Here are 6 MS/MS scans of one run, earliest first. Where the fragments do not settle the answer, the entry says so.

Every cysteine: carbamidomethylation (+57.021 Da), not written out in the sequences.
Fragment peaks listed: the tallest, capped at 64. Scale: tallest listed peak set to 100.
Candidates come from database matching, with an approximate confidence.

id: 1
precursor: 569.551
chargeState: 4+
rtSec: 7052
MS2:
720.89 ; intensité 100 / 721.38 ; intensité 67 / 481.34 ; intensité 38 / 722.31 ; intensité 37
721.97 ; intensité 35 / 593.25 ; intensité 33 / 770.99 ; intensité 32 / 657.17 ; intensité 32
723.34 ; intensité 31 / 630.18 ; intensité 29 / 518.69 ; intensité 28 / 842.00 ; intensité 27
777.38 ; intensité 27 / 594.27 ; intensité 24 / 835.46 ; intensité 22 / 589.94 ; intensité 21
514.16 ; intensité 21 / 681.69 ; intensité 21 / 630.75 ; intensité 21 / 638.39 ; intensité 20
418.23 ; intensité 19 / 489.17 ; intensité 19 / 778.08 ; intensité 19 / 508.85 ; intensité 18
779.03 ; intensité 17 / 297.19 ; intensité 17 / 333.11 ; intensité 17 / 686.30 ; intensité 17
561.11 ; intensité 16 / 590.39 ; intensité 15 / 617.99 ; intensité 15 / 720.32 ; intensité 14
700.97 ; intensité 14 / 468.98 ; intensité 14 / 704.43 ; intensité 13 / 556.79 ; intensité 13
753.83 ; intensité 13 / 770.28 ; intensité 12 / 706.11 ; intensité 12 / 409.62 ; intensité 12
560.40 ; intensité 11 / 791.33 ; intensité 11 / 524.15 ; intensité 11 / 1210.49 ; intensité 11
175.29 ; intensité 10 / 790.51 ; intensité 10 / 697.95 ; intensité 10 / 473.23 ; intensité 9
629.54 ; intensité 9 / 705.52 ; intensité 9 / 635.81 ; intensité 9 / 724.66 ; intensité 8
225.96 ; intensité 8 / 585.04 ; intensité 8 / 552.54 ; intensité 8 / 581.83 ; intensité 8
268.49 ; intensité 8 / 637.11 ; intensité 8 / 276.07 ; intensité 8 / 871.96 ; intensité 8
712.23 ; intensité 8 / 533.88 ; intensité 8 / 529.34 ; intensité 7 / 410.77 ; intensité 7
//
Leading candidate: AHLAPFVPGHSVVQIEGM[Oxidation]LTR
Confidence: 0.90
PTMs: oxidation on M18; Calculated monoisotopic mass: 2274.1943 Da
Assigned peaks: y1 at 175.29, y2 at 276.07, y5^2+ at 297.19, y7^2+ at 418.23, b14^3+ at 481.34, b10^2+ or y14^3+ at 514.16, y5 at 593.25, b13^2+ at 657.17, b14^2+ at 720.89, y14^2+ at 770.28, b15^2+ at 777.38, y7 at 835.46, b16^2+ at 842.00

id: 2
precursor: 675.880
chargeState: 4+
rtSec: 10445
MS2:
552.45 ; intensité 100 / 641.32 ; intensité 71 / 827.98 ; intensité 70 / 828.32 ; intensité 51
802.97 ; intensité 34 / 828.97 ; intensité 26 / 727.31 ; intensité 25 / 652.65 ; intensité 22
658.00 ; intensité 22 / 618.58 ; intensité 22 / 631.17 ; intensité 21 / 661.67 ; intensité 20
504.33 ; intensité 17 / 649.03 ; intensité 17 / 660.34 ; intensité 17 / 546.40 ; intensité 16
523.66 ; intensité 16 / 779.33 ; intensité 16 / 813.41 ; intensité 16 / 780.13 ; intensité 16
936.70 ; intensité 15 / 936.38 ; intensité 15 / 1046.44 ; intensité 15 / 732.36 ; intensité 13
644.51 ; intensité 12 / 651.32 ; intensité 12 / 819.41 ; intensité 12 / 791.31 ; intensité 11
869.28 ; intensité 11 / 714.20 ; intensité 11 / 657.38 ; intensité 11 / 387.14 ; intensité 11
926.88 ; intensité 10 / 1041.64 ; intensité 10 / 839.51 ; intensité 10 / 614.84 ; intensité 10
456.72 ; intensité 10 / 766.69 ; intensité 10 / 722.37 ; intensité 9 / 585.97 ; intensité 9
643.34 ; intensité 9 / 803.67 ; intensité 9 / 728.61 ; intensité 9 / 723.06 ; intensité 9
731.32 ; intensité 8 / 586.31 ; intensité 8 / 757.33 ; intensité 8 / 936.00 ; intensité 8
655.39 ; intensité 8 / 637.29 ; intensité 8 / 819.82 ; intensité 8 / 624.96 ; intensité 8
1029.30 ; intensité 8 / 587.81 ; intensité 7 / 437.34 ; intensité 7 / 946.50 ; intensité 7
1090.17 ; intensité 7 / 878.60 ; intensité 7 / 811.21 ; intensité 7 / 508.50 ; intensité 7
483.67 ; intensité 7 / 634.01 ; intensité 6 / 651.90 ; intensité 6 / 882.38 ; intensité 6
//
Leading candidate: YINIGVAVDTPNGLVVPVFKDVN[Deamidated]KK
Confidence: 0.90
PTMs: deamidation on N23; Calculated monoisotopic mass: 2699.4898 Da; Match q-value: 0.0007; Source protein: Dihydrolipoyllysine-residue acetyltransferase component of pyruvate dehydrogenase complex (aceF, P06959); Organism: Escherichia coli
Assigned peaks: b4 at 504.33, y15^3+ at 552.45, y5-H2O or y16^3+ at 586.31, y10^2+ at 587.81, y11^2+ at 637.29, b6-NH3 at 643.34, b13^2+ at 658.00, b6 at 660.34, y13^2+ at 722.37, b7 at 731.32, y6 at 732.36, y14^2+ at 779.33, y23-H2O^3+ at 802.97, b16^2+ or b8-NH3 at 813.41, y15^2+ at 827.98, y16^2+ at 878.60, y17^2+ at 936.38, b10 at 1046.44, y21-H2O^2+ at 1090.17

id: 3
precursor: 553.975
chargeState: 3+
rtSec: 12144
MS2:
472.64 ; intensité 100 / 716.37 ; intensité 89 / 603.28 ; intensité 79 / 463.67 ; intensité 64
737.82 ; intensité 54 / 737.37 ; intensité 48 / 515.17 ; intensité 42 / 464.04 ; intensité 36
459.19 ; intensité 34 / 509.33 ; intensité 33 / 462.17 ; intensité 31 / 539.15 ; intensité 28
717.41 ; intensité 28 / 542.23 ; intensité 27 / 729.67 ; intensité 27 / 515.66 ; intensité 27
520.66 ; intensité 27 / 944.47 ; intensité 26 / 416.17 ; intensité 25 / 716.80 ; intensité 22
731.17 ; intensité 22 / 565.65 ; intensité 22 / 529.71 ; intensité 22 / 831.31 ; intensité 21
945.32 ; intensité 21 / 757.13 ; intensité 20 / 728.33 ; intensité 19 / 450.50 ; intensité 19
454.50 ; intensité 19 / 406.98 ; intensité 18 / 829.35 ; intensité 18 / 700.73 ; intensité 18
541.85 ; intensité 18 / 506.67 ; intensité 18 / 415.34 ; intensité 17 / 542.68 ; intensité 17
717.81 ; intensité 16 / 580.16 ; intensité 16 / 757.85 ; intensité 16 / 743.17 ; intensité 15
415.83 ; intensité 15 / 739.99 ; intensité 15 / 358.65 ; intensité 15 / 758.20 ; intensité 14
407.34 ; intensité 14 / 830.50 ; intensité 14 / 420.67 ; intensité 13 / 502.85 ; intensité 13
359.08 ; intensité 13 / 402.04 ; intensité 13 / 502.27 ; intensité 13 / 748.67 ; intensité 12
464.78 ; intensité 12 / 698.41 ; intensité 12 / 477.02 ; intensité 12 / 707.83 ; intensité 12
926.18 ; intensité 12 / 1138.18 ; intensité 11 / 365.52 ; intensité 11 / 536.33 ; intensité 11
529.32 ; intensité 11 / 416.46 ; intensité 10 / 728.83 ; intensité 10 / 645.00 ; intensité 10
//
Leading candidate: not identified

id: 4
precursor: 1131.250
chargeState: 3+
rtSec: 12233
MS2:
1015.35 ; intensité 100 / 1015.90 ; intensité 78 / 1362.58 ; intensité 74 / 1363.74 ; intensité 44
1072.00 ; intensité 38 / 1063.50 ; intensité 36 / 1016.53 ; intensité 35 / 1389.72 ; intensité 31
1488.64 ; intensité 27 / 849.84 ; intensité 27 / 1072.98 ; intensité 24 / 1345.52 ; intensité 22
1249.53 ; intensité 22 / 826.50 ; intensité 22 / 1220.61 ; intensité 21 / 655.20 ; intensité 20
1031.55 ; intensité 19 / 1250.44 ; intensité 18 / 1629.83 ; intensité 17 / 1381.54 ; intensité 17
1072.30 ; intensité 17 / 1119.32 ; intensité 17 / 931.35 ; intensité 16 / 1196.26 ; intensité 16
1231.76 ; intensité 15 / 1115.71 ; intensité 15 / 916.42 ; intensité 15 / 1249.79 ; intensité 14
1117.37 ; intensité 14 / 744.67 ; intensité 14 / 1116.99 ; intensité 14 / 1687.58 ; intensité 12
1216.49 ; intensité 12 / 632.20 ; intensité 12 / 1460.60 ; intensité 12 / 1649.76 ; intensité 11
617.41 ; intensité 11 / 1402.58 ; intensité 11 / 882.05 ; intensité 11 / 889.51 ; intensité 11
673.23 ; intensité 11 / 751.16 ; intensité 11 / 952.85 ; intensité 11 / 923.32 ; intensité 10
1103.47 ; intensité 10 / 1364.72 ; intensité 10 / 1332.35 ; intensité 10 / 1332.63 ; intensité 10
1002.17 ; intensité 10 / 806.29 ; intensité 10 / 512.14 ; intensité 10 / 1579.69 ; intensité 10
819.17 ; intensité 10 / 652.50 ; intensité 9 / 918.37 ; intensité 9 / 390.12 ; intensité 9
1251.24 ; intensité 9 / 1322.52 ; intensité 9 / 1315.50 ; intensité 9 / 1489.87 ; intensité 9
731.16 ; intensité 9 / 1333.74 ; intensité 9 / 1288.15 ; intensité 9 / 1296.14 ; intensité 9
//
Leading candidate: VFQVAKENN[Deamidated]FALPAVNCVGTDSINAVLETAAK
Confidence: 0.50
Next best: VFQVAKEN[Deamidated]NFALPAVNCVGTDSINAVLETAAK (confidence 0.35); VFQ[Deamidated]VAKENNFALPAVNCVGTDSINAVLETAAK (confidence 0.10)
The site of the modification is ambiguous.
Source protein: Fructose-bisphosphate aldolase class 2 (fbaA, P0AB72); Organism: Escherichia coli
Assigned peaks (best match): y4 at 390.12, y6 at 632.20, b6 at 673.23, y7 at 731.16, y17^2+ at 882.05, y9 or b8 at 916.42, y18^2+ at 931.35, b17^2+ at 952.85, b18^2+ at 1002.17, y20^2+ at 1015.35, b9 at 1031.55, y21-H2O^2+ or y21-NH3^2+ at 1063.50, y21^2+ at 1072.00, y12 at 1231.76, b11 at 1249.53, y13 at 1332.63, y13 M+1 at 1333.74, b12 at 1362.58, b12 M+1 at 1363.74, y14 at 1389.72, y15 at 1488.64, b15 at 1629.83

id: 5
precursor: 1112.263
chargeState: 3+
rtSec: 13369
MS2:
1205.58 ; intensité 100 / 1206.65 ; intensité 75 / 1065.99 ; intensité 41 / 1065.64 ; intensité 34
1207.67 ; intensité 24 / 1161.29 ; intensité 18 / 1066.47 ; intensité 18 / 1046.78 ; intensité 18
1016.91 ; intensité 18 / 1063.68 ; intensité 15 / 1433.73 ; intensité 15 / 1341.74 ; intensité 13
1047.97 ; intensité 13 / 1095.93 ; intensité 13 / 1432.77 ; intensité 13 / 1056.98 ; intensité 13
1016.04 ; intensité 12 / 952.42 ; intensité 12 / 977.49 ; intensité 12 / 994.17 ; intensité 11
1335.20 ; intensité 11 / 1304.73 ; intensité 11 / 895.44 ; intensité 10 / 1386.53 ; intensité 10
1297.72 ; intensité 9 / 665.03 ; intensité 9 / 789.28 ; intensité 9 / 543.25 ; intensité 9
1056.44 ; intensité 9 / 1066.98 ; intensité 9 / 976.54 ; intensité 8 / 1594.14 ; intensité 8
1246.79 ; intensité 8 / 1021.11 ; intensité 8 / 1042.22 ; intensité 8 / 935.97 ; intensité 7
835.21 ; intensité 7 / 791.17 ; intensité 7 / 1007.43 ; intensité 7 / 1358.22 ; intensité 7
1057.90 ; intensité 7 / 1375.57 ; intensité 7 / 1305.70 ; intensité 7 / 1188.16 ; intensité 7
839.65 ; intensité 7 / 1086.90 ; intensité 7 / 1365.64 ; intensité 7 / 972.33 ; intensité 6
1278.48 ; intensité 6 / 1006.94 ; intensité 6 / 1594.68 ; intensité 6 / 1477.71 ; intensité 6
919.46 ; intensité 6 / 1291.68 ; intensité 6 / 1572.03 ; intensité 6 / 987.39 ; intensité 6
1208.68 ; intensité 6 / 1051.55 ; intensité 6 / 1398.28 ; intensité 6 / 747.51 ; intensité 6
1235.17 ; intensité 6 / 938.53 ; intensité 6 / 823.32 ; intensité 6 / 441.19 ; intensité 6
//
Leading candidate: VN[Deamidated]NVDPAKLQESSPLPVLGAVPWSFDLIATR
Confidence: 0.45
Next best: VNN[Deamidated]VDPAKLQESSPLPVLGAVPWSFDLIATR (confidence 0.40)
The site of the modification is ambiguous.
Source protein: Phosphate acetyltransferase (pta, P0A9M8); Organism: Escherichia coli
Assigned peaks (best match): b5 at 543.25, b17^2+ at 895.44, b9 at 952.42, y18^2+ at 976.54, b20^2+ at 1016.04, b21-H2O^2+ or b21-NH3^2+ at 1056.98, y20^2+ at 1063.68, b21^2+ at 1065.99, y10 at 1205.58, y10 M+1 at 1206.65, y11 at 1304.73, y11 M+1 at 1305.70, b13-H2O at 1365.64, y12 at 1375.57, y13 at 1432.77

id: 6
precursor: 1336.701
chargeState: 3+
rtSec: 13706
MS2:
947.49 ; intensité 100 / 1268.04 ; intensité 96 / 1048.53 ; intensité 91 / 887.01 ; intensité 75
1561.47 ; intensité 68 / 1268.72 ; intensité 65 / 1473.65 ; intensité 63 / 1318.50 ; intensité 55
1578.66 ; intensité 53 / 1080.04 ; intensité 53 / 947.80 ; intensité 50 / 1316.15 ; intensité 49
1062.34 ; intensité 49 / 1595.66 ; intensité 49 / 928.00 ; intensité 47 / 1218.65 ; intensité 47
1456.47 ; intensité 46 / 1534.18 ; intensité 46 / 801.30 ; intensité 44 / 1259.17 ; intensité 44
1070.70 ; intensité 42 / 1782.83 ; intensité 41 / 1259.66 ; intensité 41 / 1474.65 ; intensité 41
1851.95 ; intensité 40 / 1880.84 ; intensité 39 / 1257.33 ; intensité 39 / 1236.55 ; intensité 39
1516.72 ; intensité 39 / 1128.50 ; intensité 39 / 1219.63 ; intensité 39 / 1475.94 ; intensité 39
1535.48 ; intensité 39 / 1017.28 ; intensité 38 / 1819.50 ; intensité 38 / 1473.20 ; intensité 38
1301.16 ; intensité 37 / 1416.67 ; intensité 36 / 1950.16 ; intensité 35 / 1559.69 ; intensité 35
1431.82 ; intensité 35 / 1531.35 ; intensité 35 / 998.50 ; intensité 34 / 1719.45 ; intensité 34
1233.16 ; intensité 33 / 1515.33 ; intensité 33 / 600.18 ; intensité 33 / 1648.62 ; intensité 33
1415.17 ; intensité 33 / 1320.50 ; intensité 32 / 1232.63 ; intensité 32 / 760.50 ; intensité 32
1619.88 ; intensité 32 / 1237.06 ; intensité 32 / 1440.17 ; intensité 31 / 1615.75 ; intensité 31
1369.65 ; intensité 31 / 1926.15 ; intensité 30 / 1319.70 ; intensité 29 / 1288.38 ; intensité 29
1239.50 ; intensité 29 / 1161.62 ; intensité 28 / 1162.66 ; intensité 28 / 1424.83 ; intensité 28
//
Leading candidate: ELASLLSDFGLDIVAQTDLGVDSAEETGLTFIENAILK
Confidence: 0.90
PTMs: none; Calculated monoisotopic mass: 4007.0514 Da; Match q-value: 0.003; Source protein: dITP/XTP pyrophosphatase (rdgB, P52061); Organism: Escherichia coli
Assigned peaks: y8 at 947.49, y9 at 1048.53, b21-H2O^2+ at 1070.70, b21^2+ at 1080.04, y10 at 1161.62, y11 at 1218.65, y11 M+1 at 1219.63, y23^2+ at 1232.63, y24^2+ at 1268.04, y12 at 1319.70, b28-H2O^2+ at 1415.17, y27^2+ at 1431.82, b14 at 1473.65, b14 M+1 at 1474.65, y29^2+ at 1516.72, b30^2+ at 1531.35, b34^2+ at 1782.83

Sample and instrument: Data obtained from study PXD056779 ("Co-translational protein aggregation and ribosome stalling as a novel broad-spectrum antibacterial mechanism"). Sampled organism(s): Escherichia coli. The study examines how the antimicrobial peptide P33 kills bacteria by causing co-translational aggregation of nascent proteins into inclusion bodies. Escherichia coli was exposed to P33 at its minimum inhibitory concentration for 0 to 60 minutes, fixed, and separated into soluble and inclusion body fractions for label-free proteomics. Experimental condition: material: cells. enzyme=trypsin. What were the spectra measured on? LTQ Orbitrap Elite. Fragment masses are of low resolution, good to about 0.5 m/z.